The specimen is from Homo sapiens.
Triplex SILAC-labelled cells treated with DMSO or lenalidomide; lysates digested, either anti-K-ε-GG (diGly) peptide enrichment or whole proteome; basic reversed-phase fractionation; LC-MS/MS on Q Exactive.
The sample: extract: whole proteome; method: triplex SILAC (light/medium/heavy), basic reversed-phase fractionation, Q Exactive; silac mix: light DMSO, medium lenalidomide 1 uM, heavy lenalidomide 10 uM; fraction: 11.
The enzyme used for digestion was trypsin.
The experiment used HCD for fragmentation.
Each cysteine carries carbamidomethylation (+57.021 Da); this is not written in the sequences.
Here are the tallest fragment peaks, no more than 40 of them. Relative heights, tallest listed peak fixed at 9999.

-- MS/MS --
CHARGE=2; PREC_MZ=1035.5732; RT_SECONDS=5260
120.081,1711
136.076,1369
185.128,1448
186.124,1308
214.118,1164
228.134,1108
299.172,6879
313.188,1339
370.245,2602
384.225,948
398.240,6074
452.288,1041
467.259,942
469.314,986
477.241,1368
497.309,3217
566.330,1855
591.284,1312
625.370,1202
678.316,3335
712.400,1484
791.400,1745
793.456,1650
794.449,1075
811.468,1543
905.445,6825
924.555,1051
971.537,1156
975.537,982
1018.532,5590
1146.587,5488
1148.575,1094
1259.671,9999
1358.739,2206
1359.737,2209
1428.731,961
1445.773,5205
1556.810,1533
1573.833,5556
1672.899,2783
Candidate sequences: {"ALNVVQSVLQINLSNSTNR": 0.99}
Modifications: none
Monoisotopic mass: 2069.1229 Da
Intensity explained: 88%
Species: Homo sapiens
Fragment ions: 477.241 -> y4; 591.284 -> y5; 678.316 -> y6; 791.400 -> y7; 905.445 -> y8; 1018.532 -> y9; 1146.587 -> y10; 1259.671 -> y11; 1358.739 -> y12; 1445.773 -> y13; 1573.833 -> y14; 1672.899 -> y15; 185.128 -> b2; 299.172 -> b3; 398.240 -> b4; 497.309 -> b5; 625.370 -> b6; 712.400 -> b7; 811.468 -> b8; 924.555 -> b9; 1556.810 -> y14-NH3; 793.456 -> b8-H2O; 794.449 -> b8-NH3; 370.245 -> a4; 469.314 -> a5; 186.124 -> internal NV-CO; 214.118 -> internal NV; 228.134 -> internal LN; 313.188 -> internal NVV; 1359.737 -> y12 isotope